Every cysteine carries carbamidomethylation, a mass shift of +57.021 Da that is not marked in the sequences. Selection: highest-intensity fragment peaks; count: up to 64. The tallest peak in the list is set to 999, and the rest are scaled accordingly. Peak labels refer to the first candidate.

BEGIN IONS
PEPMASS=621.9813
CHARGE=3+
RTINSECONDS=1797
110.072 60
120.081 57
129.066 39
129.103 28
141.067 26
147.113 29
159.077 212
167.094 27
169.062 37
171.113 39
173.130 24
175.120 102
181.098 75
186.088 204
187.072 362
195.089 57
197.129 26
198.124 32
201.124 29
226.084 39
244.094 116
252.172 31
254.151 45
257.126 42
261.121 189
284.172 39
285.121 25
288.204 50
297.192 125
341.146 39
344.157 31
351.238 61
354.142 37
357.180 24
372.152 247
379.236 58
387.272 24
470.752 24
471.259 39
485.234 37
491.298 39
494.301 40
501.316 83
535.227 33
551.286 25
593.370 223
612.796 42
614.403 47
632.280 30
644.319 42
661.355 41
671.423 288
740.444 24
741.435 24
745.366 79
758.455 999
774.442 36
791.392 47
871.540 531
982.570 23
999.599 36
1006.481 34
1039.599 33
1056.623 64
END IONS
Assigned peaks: 110.072 (imm. H), 120.081 (imm. F), 129.103 (y1-H2O), 147.113 (y1), 167.094 (a2), 195.089 (b2), 284.172 (y2), 535.227 (b5), 551.286 (y10-H2O++), 632.280 (b6), 644.319 (y6), 745.366 (b7), 791.392 (y7), 1006.481 (y9)
Sequence: GHPQDPLLSQFSAMAHK (90%)
Modifications: none
Calculated monoisotopic mass: 1862.9098 Da
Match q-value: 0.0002
Source protein: Gem-associated protein 4 (GEMIN4, P57678)
Residues: 172-188
Species: Homo sapiens
Residues the ladder does not order: G1-H2, P3-D5, S9-Q10, S12-A15
Likely interfering peptide: DAGQISGLNVLR (2+), giving 175.120 (y1), 187.072 (b2), 244.094 (b3), 288.204 (y2), 372.152 (b4), 387.272 (y3), 485.234 (b5), 501.316 (y4), 614.403 (y5), 671.423 (y6), 758.455 (y7), 871.540 (y8), 999.599 (y9), 1056.623 (y10)

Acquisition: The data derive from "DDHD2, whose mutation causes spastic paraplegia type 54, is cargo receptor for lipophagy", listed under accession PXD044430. Organism of origin: Homo sapiens. Peptides were generated by digestion with trypsin. MS/MS on Orbitrap Fusion Lumos, fragmentation by HCD.